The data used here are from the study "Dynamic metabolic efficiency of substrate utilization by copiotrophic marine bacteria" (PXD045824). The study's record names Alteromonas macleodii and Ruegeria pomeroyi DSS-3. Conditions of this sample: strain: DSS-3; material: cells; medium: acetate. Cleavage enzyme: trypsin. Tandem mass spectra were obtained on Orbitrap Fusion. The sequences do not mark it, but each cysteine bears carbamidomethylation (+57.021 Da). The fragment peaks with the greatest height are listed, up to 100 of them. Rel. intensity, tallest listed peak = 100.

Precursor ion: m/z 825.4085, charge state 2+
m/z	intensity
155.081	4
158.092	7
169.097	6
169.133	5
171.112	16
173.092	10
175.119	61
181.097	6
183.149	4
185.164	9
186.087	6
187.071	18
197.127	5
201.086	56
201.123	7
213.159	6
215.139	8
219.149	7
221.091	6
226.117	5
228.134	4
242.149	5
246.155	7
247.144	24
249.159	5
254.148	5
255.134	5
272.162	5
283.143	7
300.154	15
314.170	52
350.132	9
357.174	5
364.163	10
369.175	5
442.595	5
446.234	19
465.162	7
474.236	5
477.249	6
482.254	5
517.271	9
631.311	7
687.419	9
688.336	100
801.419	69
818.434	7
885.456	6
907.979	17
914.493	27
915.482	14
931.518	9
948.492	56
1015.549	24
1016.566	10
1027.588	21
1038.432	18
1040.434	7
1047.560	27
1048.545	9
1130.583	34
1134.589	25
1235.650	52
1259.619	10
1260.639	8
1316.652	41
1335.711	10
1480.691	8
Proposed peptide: GLYGEDTLLGNAGVDR (confidence 0.99)
Modified residues: none
Protein match: Type I secretion target repeat protein (SPO0362, Q5LXE6)
Protein positions: 637-652
Species: Ruegeria pomeroyi
Order taken from the database: G1-L2, T7-L8, G13-D15
Peak annotations: 688.34 [y7], 801.42 [y8], 175.12 [y1], 1316.65 [y13], 1130.58 [y11], 1015.55 [y10], 446.23 [y4], 171.11 [b2], 1259.62 [y12], 350.13 [int. YGE], 517.27 [y5], 465.16 [int. YGED], 631.31 [y6], 158.09 [y1-NH3], 228.13 [int. AGV]